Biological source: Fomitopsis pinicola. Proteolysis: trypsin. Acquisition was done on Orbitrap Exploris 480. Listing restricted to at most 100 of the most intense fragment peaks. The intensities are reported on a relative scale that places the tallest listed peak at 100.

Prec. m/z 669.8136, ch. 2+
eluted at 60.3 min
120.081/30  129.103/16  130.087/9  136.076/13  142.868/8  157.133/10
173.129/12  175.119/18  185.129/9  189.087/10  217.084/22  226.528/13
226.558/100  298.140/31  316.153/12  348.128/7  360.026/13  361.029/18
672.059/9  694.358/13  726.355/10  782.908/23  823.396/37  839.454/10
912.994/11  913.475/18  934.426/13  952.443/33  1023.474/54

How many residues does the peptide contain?
It has 12 residues.

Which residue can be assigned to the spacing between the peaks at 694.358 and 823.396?
With a residue mass of 129.043, glutamate (E) matches the gap of 129.038.

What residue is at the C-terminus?
Residue: arginine (R).

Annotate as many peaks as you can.
mz,ion
175.119,y1
694.358,y6
823.396,y7
952.443,y8
1023.474,y9
217.084,b2
316.153,b3
934.426,y8-H2O
298.140,b3-H2O
189.087,a2

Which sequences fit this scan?
DTVAEEMTSLSR
Match confidence: 0.99

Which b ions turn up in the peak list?
b2 and b3.

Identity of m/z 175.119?
You are looking at y1 at m/z 175.119, which corresponds to the last residue (R), charge 1+.